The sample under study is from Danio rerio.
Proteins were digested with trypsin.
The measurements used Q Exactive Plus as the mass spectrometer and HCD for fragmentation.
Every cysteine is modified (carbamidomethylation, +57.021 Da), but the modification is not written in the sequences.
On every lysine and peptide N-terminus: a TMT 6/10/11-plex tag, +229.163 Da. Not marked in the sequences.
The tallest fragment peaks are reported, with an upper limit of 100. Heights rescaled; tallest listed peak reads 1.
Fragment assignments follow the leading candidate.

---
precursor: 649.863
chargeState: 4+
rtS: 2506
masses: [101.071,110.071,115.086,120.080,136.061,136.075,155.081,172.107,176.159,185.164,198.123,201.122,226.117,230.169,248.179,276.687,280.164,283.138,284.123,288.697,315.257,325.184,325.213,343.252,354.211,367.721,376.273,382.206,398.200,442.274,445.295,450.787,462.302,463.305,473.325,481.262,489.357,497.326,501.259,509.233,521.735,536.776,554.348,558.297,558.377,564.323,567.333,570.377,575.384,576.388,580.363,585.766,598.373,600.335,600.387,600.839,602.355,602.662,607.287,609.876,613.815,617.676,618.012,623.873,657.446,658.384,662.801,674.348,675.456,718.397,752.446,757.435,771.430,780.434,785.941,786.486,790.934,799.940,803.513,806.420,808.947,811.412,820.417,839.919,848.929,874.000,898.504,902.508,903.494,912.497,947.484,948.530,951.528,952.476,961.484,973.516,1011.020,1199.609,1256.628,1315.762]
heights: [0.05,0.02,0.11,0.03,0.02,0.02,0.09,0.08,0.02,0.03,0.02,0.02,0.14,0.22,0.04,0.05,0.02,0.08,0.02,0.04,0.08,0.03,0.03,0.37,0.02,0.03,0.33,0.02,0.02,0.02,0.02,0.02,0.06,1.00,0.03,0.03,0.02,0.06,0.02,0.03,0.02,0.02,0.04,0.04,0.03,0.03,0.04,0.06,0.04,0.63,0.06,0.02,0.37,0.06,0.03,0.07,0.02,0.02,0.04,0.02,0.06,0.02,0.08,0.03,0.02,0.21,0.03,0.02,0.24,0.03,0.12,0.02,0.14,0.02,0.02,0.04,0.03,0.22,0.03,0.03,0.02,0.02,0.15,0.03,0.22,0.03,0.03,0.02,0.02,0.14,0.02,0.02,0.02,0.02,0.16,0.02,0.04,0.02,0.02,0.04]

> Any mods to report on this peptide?
Modified: yes (phosphorylation on S12).

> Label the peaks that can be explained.
376.27 is y1 +K, 463.31 is y2 +S, 576.39 is y3 +L, 288.70 is y3²⁺, 675.46 is y4 +V, 803.51 is y5 +Q, 450.79 is y6²⁺ +P, 343.25 is b1 +L, 497.33 is b3 +PG, 598.37 is b4 +T, 752.45 is b6 +PG, 567.33 is b10²⁺, 623.87 is b11²⁺ +L, 820.42 is b14²⁺ +S[+79.9663]PE, 848.93 is b15²⁺ +G, 961.48 is b17²⁺ +PQ, 1011.02 is b18²⁺ +V, 445.30 is y2-H2O, 558.38 is y3-H2O, 657.45 is y4-H2O, 786.49 is y5-NH3, 442.27 is y6-NH3²⁺, 874.00 is y15-H3PO4²⁺, 902.51 is y16-H3PO4²⁺, 580.36 is b4-H2O, 1315.76 is b12-H3PO4, 658.38 is b12-H3PO4²⁺, 771.43 is b14-H3PO4²⁺, 811.41 is b14-H2O²⁺, 799.94 is b15-H3PO4²⁺, 839.92 is b15-H2O²⁺, 912.50 is b17-H3PO4²⁺, 952.48 is b17-H2O²⁺, 315.26 is a1, 570.38 is a4, 155.08 is internal PG, 198.12 is internal PQ-CO, 201.12 is internal LS, 226.12 is internal PQ, 283.14 is internal GPQ, 284.12 is internal PEG, 325.18 is internal PQV, 382.21 is internal GPQV, 509.23 is internal PEGPQ, 101.07 is Q immonium, 230.17 is cleaved tag

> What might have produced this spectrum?
LPGTPGPAGRLS[+79.9663]PEGPQVLSK
Posterior probability: 99%